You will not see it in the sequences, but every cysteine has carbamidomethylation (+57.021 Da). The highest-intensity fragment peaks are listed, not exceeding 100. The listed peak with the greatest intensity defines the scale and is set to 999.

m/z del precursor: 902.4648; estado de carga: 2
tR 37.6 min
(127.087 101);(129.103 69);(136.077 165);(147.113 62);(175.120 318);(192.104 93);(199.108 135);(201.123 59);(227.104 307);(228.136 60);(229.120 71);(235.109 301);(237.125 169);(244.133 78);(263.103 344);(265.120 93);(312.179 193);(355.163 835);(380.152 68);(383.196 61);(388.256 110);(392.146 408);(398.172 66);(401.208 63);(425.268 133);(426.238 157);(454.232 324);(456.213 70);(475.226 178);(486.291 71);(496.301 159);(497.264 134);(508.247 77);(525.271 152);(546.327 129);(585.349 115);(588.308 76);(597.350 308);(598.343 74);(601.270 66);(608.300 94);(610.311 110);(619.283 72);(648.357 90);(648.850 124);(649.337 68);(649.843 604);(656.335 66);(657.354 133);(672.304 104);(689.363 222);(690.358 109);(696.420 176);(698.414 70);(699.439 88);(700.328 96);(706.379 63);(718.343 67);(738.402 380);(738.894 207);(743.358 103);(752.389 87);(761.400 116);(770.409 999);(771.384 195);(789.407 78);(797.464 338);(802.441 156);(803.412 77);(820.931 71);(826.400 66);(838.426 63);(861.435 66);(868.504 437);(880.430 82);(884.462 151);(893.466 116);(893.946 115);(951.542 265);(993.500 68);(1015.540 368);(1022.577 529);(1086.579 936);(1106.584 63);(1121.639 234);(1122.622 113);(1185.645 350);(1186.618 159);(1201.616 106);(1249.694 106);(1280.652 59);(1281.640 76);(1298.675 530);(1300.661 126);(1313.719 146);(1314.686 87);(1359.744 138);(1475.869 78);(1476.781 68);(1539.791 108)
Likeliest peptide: YTPEQVAM(ox)ATVTALHR [0.99]
Modifications: oxidation on M8
Elemental formula: C78H126N22O25S
Calculated mass: 1802.8985 Da
Precursor error: +9.2 ppm
Backbone bonds with an ion: 14 of 15
Protein: Fructose-bisphosphate aldolase B (ALDOB, P05062)
Protein positions: 244-259
Taxon: Homo sapiens
Neutral mass: 1802.915 Da
Fragment annotation:
| m/z | ion |
|---|---|
| 770.409 | y14 2+ |
| 1086.579 | y10 |
| 355.163 | internal PEQ |
| 1022.577 | y10-CH4SO |
| 868.504 | y8 |
| 738.402 | y14-CH4SO 2+ |
| 1015.540 | y9 |
| 1185.645 | y11 |
| 797.464 | y7 |
| 454.232 | internal PEQV |
| 175.120 | y1 |
| 597.350 | y5 |
| 951.542 | y9-CH4SO |
| 312.179 | y2 |
| 696.420 | y6 |
| 237.125 | a2 |
| 136.077 | Imm-Y |
| 496.301 | y4 |
| 426.238 | y8-NH3 2+ |
| 525.271 | internal PEQVA |
| 1313.719 | y12 |
| 425.268 | y3 |
| 657.354 | y12 2+ |
| 648.850 | y12-NH3 2+ |
| 893.466 | precursor-H2O 2+ |
| 761.400 | y14-H2O 2+ |
| 893.946 | precursor-NH3 2+ |
| 1539.791 | y14 |
| 672.304 | internal PEQVAM(ox) |
| 700.328 | b6-H2O |
| 265.120 | b2 |
| 648.357 | y12-H2O 2+ |
| 619.283 | b5 |
| 820.931 | y15 2+ |
| 456.213 | internal TPEQ |
| 718.343 | b6 |
| 601.270 | b5-H2O |

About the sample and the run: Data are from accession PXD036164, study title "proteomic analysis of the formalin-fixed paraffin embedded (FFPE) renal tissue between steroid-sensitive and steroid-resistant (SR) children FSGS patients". Organism(s): Homo sapiens. Sample details: material: kidney biopsy, formalin-fixed paraffin-embedded; clinical group: focal segmental glomerulosclerosis (children). Digestion: trypsin. Note that the data were acquired on Q Exactive HF with HCD fragmentation.